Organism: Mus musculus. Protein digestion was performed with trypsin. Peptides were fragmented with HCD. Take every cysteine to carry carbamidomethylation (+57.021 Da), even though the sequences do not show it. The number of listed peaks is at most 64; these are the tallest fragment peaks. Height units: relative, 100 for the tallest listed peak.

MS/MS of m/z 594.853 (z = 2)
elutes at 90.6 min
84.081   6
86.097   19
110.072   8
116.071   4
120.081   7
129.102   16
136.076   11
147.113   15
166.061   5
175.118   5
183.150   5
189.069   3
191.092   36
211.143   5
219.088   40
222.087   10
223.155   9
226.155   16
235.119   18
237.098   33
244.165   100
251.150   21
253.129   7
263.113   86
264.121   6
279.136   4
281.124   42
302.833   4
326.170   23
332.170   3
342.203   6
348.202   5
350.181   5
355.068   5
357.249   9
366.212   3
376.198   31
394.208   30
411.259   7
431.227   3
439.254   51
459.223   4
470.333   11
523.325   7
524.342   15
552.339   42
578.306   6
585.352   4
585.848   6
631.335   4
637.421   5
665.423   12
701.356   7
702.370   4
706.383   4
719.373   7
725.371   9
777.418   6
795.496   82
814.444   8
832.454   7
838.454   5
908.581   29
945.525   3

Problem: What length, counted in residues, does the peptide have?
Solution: Residues: 10.

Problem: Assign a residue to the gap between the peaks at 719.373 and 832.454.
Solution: Spacing 113.081 -> leucine or isoleucine (L/I), residue mass 113.084.

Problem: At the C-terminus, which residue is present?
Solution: K, lysine.

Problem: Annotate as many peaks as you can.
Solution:
- y1 +K, 147.11
- y2 +P, 244.17
- y3 +L, 357.25
- y4 +L, 470.33
- y7 +PID, 795.50
- y8 +L, 908.58
- y9(2+) +H, 523.33
- b2 +(ac)-TH, 281.12
- b3 +L, 394.21
- b6 +PID, 719.37
- b7 +L, 832.45
- y1-18, 129.10
- y2-18, 226.16
- b2-18, 263.11
- b3-18, 376.20
- b6-18, 701.36
- b7-18, 814.44
- a1, 116.07
- a2, 253.13
- a3, 366.21
- prec-18(2+), 585.85
- internal-LP-28, 183.15
- internal-LP, 211.14
- internal-HL-28, 223.16
- internal-HL, 251.15
- internal-PID, 326.17
- internal-IDL, 342.20
- internal-HLP, 348.20
- internal-LPID, 439.25
- internal-PIDLL, 552.34
- K-17 immonium, 84.08
- L/I immonium, 86.10
- H immonium, 110.07

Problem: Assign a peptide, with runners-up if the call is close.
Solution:
* (ac)-THLPIDLLPK (probable, 85%)

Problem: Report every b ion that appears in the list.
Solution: b2, b3, b6 and b7.